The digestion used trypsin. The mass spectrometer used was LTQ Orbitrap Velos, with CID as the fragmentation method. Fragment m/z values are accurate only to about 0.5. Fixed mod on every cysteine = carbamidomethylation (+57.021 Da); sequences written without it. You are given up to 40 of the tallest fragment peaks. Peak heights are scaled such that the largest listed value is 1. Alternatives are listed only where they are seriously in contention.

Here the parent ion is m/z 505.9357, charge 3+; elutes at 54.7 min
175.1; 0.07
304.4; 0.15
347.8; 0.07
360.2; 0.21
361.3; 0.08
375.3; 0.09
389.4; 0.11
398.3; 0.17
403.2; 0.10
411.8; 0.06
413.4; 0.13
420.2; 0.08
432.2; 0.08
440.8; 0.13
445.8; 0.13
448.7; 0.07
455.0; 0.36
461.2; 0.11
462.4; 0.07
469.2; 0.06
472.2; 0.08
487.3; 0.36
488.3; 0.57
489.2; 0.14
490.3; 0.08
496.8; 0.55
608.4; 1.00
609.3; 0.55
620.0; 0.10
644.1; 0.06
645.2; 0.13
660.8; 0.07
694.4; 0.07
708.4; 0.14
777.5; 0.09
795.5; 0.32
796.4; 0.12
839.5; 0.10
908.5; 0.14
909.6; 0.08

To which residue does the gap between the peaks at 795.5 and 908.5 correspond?
Peak-to-peak difference 113.0; matches leucine or isoleucine (L/I), residue mass 113.1.

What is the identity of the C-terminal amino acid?
R = arginine.

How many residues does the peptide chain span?
The peptide has 13 residues.

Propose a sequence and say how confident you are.
PVRPEDTITFQGR [99%]

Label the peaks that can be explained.
175.1  y1
347.8  b6++
360.2  y3
389.4  b7-H2O++
398.3  b7++
411.8  y7++
432.2  b4-H2O
440.8  y11+++
445.8  b8-H2O++
455.0  b8++
469.2  y8++
608.4  y5
660.8  y11++
694.4  b6
777.5  b7-H2O
795.5  b7
796.4  b7 13C
908.5  b8
909.6  b8 13C

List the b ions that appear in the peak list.
b6, b7 and b8.

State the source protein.
MaoC domain protein (MXAN_3019, Q1D7Z5), residues 85 to 97.

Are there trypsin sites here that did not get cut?
No site was missed.

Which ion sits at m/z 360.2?
m/z 360.2: y3, the last 3 residues (QGR), charge 1+.